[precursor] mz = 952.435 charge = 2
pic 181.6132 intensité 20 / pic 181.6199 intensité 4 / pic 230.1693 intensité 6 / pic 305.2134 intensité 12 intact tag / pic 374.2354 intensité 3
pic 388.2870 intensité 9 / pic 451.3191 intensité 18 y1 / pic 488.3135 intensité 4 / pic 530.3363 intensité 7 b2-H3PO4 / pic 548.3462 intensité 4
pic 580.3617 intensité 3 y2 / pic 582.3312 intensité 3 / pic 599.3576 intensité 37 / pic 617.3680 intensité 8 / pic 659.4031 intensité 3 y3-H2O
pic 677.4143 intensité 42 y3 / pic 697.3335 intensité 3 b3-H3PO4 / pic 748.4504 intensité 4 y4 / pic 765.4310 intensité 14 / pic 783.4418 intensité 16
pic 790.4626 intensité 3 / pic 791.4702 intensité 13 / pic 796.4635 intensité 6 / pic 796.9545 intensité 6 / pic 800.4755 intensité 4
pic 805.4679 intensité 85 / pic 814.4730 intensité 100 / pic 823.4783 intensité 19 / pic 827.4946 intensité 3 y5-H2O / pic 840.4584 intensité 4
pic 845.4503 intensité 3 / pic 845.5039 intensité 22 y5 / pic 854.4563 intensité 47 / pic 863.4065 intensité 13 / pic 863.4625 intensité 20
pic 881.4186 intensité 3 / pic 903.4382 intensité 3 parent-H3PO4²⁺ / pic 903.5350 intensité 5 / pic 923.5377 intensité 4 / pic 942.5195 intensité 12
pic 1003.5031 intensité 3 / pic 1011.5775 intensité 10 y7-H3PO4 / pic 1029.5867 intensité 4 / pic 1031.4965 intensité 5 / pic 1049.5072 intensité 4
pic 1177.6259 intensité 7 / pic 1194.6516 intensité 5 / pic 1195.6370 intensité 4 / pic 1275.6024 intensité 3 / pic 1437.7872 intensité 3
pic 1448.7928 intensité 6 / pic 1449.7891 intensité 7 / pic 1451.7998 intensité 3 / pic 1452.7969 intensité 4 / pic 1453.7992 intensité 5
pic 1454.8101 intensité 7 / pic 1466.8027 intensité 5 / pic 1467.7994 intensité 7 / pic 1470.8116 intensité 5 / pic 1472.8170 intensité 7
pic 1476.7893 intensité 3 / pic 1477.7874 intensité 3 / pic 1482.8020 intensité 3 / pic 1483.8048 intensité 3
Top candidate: (+304.21)-S(+79.97)RS(+79.97)PS(+79.97)PAPEK(+304.21) (good)
Bonds covered: 5 of 9; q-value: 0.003; Taxon: Homo sapiens

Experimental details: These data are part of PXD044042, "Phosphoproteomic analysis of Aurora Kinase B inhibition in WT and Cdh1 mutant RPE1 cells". Sample organism: Homo sapiens. Conditions of this sample: strain: RPE1; material: cells; tmt mix: wild type and Cdh1 mutant, barasertib and untreated. Proteolysis: trypsin. Precursors were fragmented using HCD; instrument: Orbitrap Eclipse.